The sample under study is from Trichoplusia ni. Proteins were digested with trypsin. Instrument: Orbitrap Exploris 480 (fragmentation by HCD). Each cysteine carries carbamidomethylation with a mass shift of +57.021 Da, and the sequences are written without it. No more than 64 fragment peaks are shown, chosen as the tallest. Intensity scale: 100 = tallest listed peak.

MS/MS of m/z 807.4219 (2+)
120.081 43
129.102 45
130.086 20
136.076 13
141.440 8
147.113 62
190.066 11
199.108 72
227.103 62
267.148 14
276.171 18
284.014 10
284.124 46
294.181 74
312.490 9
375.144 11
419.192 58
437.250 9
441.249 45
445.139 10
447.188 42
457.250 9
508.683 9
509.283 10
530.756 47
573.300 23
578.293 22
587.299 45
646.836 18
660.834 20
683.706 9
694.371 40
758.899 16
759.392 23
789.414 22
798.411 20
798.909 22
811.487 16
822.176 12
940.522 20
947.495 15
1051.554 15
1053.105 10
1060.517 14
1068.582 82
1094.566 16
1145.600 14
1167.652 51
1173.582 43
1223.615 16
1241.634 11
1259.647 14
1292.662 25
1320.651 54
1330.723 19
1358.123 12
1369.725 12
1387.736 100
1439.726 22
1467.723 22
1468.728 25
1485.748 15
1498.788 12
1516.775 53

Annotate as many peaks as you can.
{"120.08": "imm F", "129.10": "y1-H2O", "130.09": "y1-NH3", "136.08": "imm Y", "147.11": "y1", "199.11": "a2", "227.10": "b2", "276.17": "y2-H2O", "284.12": "b3", "294.18": "y2", "419.19": "a4", "441.25": "y3", "447.19": "b4", "530.76": "b9++", "578.29": "b10-H2O++", "587.30": "b10++", "660.83": "b11++", "694.37": "y11++", "758.90": "y12++", "798.41": "parent-H2O++", "798.91": "parent-NH3++", "811.49": "y6", "940.52": "y7", "1051.55": "y8-NH3", "1060.52": "b9", "1068.58": "y8", "1145.60": "a10", "1167.65": "y9", "1173.58": "b10", "1292.66": "a11", "1320.65": "b11", "1330.72": "y10", "1369.73": "y11-H2O", "1387.74": "y11", "1439.73": "a12", "1467.72": "b12", "1468.73": "b12 13C", "1516.78": "y12"}

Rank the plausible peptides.
PEGYVQERTIFFK, probability 0.99

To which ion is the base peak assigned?
Assignment for m/z 1387.736: y11, i.e. the last 11 residues (GYVQERTIFFK), charge 1+.